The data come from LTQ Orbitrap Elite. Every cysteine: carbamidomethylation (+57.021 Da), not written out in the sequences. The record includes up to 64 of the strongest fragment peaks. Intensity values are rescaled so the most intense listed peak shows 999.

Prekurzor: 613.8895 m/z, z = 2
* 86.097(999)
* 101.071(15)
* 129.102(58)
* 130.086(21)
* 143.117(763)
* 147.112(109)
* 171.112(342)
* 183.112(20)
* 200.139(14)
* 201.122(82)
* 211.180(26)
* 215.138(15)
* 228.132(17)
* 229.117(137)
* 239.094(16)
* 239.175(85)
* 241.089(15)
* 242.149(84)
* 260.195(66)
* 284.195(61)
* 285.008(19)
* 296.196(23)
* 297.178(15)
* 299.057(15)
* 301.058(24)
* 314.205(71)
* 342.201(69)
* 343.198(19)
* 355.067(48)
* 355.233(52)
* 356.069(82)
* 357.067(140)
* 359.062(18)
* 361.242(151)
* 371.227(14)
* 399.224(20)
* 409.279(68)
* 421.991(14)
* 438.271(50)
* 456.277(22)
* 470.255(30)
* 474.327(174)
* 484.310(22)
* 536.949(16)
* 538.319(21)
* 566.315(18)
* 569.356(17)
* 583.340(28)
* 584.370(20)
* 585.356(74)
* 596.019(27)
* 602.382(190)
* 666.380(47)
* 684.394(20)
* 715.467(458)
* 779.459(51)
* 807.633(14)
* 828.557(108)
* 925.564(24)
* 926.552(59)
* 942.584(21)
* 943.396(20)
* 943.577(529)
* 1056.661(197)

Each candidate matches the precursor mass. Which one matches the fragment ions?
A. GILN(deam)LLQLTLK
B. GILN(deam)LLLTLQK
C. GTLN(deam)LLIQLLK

The answer is A. Looking at matched b and y ions, we get 12 for A, 10 for B and 3 for C.

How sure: secure
Assignments: 147.112 y1, 260.195 y2, 361.242 y3, 474.327 y4, 602.382 y5, 715.467 y6, 828.557 y7, 943.577 y8, 1056.661 y9, 171.112 b2, 284.195 b3, 399.224 b4, 129.102 y1-H2O, 130.086 y1-NH3, 584.370 y5-H2O, 925.564 y8-H2O, 926.552 y8-NH3, 143.117 a2, 371.227 a4, 201.122 LN(deam)-CO internal, 215.138 LT internal, 229.117 LN(deam) internal, 242.149 LQ internal, 342.201 ILN(deam) internal, 343.198 QLT internal, 355.233 LLQ internal, 456.277 LQLT internal, 470.255 N(deam)LLQ internal, 86.097 imm L/I, 101.071 imm Q